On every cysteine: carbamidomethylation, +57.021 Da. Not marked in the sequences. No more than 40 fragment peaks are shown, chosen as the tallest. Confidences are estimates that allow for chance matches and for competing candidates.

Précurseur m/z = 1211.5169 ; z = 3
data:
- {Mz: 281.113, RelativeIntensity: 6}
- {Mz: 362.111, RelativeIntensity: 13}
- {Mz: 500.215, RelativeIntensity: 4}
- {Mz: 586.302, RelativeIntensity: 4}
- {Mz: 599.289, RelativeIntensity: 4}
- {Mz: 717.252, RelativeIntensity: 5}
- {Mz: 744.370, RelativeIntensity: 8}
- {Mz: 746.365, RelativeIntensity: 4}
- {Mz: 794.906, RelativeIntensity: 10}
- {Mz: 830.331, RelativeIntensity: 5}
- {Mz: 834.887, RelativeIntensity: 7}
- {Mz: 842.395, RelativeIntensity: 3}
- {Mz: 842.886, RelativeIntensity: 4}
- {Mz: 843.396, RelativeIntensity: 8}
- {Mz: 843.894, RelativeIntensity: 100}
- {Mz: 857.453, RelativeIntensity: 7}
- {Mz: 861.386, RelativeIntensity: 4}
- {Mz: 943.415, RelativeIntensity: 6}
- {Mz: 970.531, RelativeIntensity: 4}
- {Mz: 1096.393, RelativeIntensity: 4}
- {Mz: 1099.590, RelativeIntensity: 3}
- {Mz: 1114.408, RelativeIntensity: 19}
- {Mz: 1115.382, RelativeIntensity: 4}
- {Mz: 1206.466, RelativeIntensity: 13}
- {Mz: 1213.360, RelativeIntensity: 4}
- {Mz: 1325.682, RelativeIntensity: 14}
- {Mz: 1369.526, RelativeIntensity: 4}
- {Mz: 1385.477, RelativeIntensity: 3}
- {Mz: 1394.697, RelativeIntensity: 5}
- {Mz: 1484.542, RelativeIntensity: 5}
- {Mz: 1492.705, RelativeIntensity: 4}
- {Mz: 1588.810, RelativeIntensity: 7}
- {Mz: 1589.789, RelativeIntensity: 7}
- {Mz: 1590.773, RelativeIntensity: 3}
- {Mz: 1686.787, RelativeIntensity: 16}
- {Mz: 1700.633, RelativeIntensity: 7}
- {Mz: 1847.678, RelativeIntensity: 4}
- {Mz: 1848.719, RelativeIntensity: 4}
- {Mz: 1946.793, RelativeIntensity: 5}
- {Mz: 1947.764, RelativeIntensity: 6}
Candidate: VPCIEFDDDDYDTDFVPPS[Phospho]PEEIISASSSSSK[Label:2H(4)] - very high
Molecular formula: C153H223[2H]4N34O64PS
Theoretical neutral mass: 3631.5263 Da
Precursor mass error: +0.7 ppm
Intensity explained: 73%
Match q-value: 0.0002
From protein: RecQ-like DNA helicase BLM (BLM, P54132)
Precursor neutral mass: 3631.529 Da
Assignments:
m/z 586.30: y_6
m/z 744.37: y_8
m/z 857.45: y_9
m/z 970.53: y_10
m/z 1099.59: y_11
m/z 1325.68: y_13
m/z 1686.79: y_16
m/z 843.89: y_16^2
m/z 599.29: b_5
m/z 746.37: b_6
m/z 861.39: b_7
m/z 1206.47: b_10
m/z 1369.53: b_11
m/z 1484.54: b_12
m/z 1700.63: b_14
m/z 1847.68: b_15
m/z 1946.79: b_16
m/z 1394.70: y_14-H3PO4
m/z 1588.81: y_16-H3PO4
m/z 794.91: y_16-H3PO4^2
m/z 834.89: y_16-H2O^2
m/z 362.11: int PPS[Phospho]
m/z 717.25: int PPS[Phospho]PEE

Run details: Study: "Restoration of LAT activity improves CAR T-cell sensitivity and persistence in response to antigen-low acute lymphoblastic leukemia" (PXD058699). Source organism: Homo sapiens. Conditions of this sample: strain: Jurkat (CD22BBz CAR clone) co-incubated with NALM6; material: cells; time: 15 min co-incubation; extract: phosphopeptides (TiO2 and Fe-NTA enrichment); fraction: high pH fraction 11. Proteolysis: trypsin. Fragmentation was carried out by HCD, with Q Exactive HF-X as the instrument.